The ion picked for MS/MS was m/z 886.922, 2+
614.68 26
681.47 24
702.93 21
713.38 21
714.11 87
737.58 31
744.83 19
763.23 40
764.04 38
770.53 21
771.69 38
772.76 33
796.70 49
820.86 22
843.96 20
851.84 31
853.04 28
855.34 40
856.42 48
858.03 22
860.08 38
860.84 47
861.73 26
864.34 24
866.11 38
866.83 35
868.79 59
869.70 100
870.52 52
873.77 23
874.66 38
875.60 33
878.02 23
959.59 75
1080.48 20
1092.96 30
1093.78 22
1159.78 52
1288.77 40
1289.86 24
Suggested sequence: TFVHESIYDEYIEK, firm, 99%
Modified residues: none
Formula: C82H117N17O27
Monoisotopic mass: 1771.8305 Da
Explained intensity: 24%
Observed mass: 1771.829 Da
Order not shown by the fragments: T1-F2, V3-H4, S6-I7, E10-K14
Peak assignments: [(681.47, "y5"), (796.70, "y6"), (959.59, "y7"), (1159.78, "y9"), (1288.77, "y10"), (763.23, "y12^2"), (614.68, "b5"), (878.02, "p-H2O^2"), (1289.86, "y10+i")]

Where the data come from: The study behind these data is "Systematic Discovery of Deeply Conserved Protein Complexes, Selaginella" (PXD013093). Species sampled: Selaginella moellendorffii. Conditions of this sample: run type: fraction series; material: green tissue; extract: native protein extract, size exclusion chromatography; fraction: SEC fraction 03. Digest: trypsin. Spectra from Orbitrap Fusion Lumos. Fragment masses are of low resolution, good to about 0.5 m/z.